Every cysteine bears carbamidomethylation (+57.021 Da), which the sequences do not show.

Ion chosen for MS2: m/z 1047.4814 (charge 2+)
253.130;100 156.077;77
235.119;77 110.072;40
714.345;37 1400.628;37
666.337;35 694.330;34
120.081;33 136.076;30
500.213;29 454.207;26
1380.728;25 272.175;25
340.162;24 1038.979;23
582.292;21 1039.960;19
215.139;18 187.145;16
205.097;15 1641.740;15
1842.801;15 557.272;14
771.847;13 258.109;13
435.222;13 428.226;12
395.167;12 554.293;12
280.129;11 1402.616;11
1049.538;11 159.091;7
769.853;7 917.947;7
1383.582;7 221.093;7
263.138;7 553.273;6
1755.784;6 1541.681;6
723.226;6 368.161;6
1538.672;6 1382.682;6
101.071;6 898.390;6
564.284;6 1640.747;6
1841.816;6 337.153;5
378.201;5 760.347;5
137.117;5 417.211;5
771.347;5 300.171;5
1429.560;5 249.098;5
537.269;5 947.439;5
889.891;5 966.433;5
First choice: WIQEHPECAYNLVNSPH (0.99)
PTMs: only the fixed ones
Formula: C93H132N26O28S
Share of listed intensity explained: 57%
Bond coverage: 9 of 16
Protein match: Glycogen debranching enzyme (AGL, P35573)
Neutral mass: 2092.948 Da
Matched peaks:
253.130;100(y2) 156.077;77(y1)
235.119;77(y2-H2O) 110.072;40(imm. H)
714.345;37(none) 1400.628;37(y12)
666.337;35(a5) 694.330;34(b5)
120.081;33(none) 136.076;30(imm. Y)
500.213;29(none) 454.207;26(y4)
1380.728;25(none) 272.175;25(a2)
340.162;24(y3) 1038.979;23(none)
582.292;21(none) 1039.960;19(none)
215.139;18(none) 187.145;16(none)
205.097;15(none) 1641.740;15(none)
1842.801;15(none) 557.272;14(b4)
771.847;13(none) 258.109;13(int(QE))
435.222;13(none) 428.226;12(b3)
395.167;12(int(QEH)) 554.293;12(none)
280.129;11(none) 1402.616;11(none)
1049.538;11(none) 159.091;7(imm. W)
769.853;7(none) 917.947;7(none)
1383.582;7(none) 221.093;7(none)
263.138;7(none) 553.273;6(y5)
1755.784;6(none) 1541.681;6(b12)
723.226;6(none) 368.161;6(none)
1538.672;6(none) 1382.682;6(none)
101.071;6(imm. Q) 898.390;6(none)
564.284;6(none) 1640.747;6(b13)
1841.816;6(b15) 337.153;5(none)
378.201;5(none) 760.347;5(y13-H2O²⁺)
137.117;5(none) 417.211;5(none)
771.347;5(b12²⁺) 300.171;5(b2)
1429.560;5(none) 249.098;5(none)
537.269;5(none) 947.439;5(none)
889.891;5(none) 966.433;5(none)

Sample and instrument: The sample analysed here came from Homo sapiens. Experimental condition: material: formalin-fixed paraffin-embedded tumor tissue; clinical group: diffuse large B-cell lymphoma; mixed: patient tumor and super-SILAC cell line standard; extract: tryptic peptides, strong anion exchange fractionation. Spectra were acquired by HCD fragmentation.